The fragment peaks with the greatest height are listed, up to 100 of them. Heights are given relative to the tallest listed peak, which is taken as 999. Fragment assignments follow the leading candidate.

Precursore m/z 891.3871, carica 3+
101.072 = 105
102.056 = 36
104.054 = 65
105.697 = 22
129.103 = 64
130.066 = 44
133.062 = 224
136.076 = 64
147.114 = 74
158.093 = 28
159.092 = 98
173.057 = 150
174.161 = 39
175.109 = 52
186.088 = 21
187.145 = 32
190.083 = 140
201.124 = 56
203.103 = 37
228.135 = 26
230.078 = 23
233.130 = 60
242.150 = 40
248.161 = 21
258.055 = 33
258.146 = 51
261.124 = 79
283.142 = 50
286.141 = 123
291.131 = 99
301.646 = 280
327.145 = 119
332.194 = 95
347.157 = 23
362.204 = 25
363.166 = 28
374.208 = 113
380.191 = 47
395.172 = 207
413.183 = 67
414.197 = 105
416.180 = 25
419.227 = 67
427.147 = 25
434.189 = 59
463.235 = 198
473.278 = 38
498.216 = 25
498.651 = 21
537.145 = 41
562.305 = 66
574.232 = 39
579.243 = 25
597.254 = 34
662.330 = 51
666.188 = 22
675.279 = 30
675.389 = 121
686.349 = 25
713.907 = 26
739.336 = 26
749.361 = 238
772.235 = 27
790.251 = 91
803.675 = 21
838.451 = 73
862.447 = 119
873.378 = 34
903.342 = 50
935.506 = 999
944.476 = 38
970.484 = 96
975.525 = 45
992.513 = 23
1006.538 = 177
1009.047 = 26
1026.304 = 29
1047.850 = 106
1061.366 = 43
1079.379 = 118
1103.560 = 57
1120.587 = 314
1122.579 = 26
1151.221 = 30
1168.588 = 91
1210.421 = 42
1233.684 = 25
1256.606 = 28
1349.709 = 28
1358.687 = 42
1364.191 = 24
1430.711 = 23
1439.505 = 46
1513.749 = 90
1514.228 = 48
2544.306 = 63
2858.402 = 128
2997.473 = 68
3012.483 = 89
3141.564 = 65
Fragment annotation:
ion	m/z
y1 +K	147.114
y3 +GQ	332.194
y4 +M	463.235
y5 +V	562.305
y6 +L	675.389
y7 +Y	838.451
y8 +P	935.506
y9 +A	1006.538
y10 +N	1120.587
y11 +I	1233.684
b2 +DG	173.057
b3 +L	286.141
b4 +Q	414.197
b5 +C[Carbamidomethyl]	574.232
b6 +T	675.279
b9 +C[Carbamidomethyl]DE	1079.379
b10 +M	1210.421
b12 +ND	1439.505
y1-H2O	129.103
y10-NH3	1103.560
b9-H2O	1061.366
a3	258.146
int NAP	283.142
int PYL	374.208
int PYLV	473.278
int C[Carbamidomethyl]TC[Carbamidomethyl]D	537.145
Imm-Q	101.072
Imm-E	102.056
Imm-M	104.054
Imm-Y	136.076
Rank 1: DGLQC[Carbamidomethyl]TC[Carbamidomethyl]DEMNDINAPYLVMGQK
How sure: high
Alternative assignments: none
Elemental formula: C109H174N30O40S4 | Backbone bonds with an ion: 17 of 22 | Observed mass: 2671.139 Da | Residues whose order the peaks leave open: D1-G2, C7-E9, N11-D12, G21-Q22

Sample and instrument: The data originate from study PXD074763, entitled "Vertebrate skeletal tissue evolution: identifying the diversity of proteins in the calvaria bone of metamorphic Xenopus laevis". Sample from Xenopus laevis. The sample: material: calvaria bone (frontoparietal); time: stage NF60 (metamorphic tadpole). Peptides were generated by digestion with trypsin. Measurements were performed with Q Exactive HF-X as the instrument. Fragment m/z values are singly charged equivalents where a charge could be assigned, and as recorded otherwise.